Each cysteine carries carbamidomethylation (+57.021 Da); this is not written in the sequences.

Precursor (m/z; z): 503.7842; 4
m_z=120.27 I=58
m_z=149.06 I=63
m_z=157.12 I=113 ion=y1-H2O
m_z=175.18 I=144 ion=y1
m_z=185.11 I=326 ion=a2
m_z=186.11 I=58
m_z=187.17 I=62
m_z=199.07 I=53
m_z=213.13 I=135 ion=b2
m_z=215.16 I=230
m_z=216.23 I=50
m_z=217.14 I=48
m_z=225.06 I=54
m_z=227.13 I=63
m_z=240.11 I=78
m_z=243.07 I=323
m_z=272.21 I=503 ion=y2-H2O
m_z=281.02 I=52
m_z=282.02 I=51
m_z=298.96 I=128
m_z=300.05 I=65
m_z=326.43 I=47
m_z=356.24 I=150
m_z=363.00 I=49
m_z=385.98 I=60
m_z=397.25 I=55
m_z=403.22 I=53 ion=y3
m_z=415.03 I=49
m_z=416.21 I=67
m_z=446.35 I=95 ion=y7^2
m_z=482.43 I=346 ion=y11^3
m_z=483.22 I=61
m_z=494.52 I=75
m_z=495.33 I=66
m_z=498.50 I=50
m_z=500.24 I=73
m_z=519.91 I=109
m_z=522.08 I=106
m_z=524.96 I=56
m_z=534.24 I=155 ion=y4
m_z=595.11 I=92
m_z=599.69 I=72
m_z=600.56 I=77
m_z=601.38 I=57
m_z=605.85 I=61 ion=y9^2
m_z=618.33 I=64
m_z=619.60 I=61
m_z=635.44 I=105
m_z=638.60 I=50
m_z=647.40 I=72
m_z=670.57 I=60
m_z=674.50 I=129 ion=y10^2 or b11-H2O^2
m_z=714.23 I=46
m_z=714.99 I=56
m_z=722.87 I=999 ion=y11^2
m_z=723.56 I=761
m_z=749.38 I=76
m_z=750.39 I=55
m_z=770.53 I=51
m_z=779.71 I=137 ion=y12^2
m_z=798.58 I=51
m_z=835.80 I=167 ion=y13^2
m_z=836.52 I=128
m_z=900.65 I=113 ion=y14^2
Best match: VLELLPHRYPFLMIDR
Probability correct: 99%
PTMs: none | Formula: C95H150N24O22S | Theoretical neutral mass: 2011.1077 Da | Precursor error: -0.0 ppm | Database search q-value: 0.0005 | Species: Methylorubrum extorquens | Measured neutral mass: 2011.108 Da | Order not shown by the fragments: V1-L2, P6-H7, R8-Y9, P10-L12, I14-D15

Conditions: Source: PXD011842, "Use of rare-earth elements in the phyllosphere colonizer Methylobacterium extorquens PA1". This sample is of Methylorubrum extorquens PA1 origin. Conditions of this sample: strain: PA1; material: bacterial cells. Proteins were digested with trypsin. Instrument = Orbitrap Fusion; fragmentation = HCD. Fragment masses are of low resolution, good to about 0.5 m/z.